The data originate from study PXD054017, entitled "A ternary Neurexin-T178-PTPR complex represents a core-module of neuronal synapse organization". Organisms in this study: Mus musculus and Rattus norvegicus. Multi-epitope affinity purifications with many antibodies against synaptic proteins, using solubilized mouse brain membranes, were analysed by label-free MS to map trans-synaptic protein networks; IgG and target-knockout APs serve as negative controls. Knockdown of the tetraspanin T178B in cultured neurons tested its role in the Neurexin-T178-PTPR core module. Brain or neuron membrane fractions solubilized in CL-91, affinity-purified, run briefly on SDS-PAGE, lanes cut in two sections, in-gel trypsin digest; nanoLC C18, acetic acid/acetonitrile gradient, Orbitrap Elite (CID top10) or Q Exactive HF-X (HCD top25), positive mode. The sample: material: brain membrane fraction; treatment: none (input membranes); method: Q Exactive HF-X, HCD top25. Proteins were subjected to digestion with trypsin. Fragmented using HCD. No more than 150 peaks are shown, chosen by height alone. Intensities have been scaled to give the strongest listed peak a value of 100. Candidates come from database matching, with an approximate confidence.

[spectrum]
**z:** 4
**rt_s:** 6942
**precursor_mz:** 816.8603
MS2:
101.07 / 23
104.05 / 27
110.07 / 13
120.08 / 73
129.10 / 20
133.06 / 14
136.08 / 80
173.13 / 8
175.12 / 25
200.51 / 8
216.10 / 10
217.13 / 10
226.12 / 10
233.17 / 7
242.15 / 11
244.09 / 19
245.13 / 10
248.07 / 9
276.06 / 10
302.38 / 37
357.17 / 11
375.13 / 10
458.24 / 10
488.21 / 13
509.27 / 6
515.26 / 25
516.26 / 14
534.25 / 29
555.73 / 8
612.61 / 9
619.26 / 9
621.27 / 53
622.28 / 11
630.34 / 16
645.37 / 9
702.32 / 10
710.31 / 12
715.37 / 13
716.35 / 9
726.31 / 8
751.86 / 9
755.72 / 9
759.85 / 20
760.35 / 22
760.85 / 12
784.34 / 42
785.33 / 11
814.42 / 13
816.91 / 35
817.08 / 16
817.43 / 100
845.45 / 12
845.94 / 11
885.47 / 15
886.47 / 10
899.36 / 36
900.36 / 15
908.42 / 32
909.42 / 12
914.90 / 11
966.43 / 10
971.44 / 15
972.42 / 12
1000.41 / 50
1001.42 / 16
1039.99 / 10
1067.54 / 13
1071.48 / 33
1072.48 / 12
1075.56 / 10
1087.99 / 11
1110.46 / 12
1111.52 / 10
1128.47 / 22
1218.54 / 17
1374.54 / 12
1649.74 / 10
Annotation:
175.12 y1 +R
534.25 y4 +C(pam)NA
621.27 y5 +S
784.34 y6 +Y
899.36 y7 +D
1000.41 y8 +T
1128.47 y9 +Q
1374.54 y11 +DM
908.42 b9
1071.48 b10 +Y
1218.54 b11 +F
710.31 b13^2 +SN
759.85 b14^2 +V
1649.74 b15 +M
1110.46 y9-H2O
555.73 y9-H2O^2
914.90 y15-NH3^2
216.10 internal-SQ
217.13 internal-ML-CO
242.15 internal-LQ
244.09 internal-QD
245.13 internal-ML
357.17 internal-LQD
375.13 internal-QDM
458.24 internal-NVML
488.21 internal-MLQD
101.07 imm(Q)
104.05 imm(M)
110.07 imm(H)
120.08 imm(F)
136.08 imm(Y)
622.28 y5 iso1
760.35 b14^2 iso1
760.85 b14^2 iso2
785.33 y6 iso1
900.36 y7 iso1
909.42 b9 iso1
1001.42 y8 iso1
1072.48 b10 iso1
Putative peptide: VSQGHNGDLYFSNVMLQDMQTDYSC(pam)NAR (70%)